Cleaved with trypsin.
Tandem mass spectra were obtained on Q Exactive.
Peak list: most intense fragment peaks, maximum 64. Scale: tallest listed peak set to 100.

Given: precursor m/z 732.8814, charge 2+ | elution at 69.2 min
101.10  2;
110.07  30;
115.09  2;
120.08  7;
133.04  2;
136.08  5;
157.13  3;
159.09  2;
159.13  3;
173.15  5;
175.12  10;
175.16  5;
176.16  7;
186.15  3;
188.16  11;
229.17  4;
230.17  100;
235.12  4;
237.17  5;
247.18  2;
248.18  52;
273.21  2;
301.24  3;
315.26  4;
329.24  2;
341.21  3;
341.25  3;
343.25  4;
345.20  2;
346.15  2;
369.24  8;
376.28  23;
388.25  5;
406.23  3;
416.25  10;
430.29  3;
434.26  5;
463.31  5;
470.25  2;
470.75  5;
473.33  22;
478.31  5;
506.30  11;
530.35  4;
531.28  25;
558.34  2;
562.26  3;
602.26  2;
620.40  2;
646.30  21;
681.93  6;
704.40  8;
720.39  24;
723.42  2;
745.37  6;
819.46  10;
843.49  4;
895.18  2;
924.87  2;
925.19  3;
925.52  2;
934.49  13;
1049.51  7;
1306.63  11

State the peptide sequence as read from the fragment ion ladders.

Precursor at m/z 732.8814 and 2+, hence neutral mass 1463.748 Da.

y-ion series, C-terminus onward, starting at 19.018 (water plus a proton):
y1 376.28: +357.26 = K(+229.16)
y2 463.31: +87.03 = S
y4 720.39: +257.08 = perhaps C(+57.02) + P (order unknown)
y5 819.46: +99.07 = V
y6 934.49: +115.03 = D
y7 1049.51: +115.02 = a mass that would fit D
Interval from the last y ion to the full peptide (MH+): 415.25 = W with the terminal +229.16

b-ion series, N-terminus onward, starting at 1.007 (a proton):
b1 416.25: +415.24 = W with the terminal +229.16
b2 531.28: +115.03 = a mass that would fit D
b3 646.30: +115.02 = D
b4 745.37: +99.07 = V

These singly charged ions give only part of the sequence: (tmt)-W<gap 115.03>DV<gap 257.08>SK(tmt).

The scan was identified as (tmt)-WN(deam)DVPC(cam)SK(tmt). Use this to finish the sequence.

N(deam) accounts for the 115.03 gap (calc. 115.027).
PC(cam) accounts for the 257.08 gap (calc. 257.083).
Its calculated mass is 1463.748 Da, and the precursor gives 1463.748.

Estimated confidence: confident
Interpreted peaks: [(376.28, "y1+"), (463.31, "y2+"), (720.39, "y4+"), (819.46, "y5+"), (934.49, "y6+"), (1049.51, "y7+"), (416.25, "b1+"), (531.28, "b2+"), (646.30, "b3+"), (745.37, "b4+"), (388.25, "a1+"), (133.04, "immonium C(cam)"), (159.09, "immonium W"), (230.17, "tag ion")]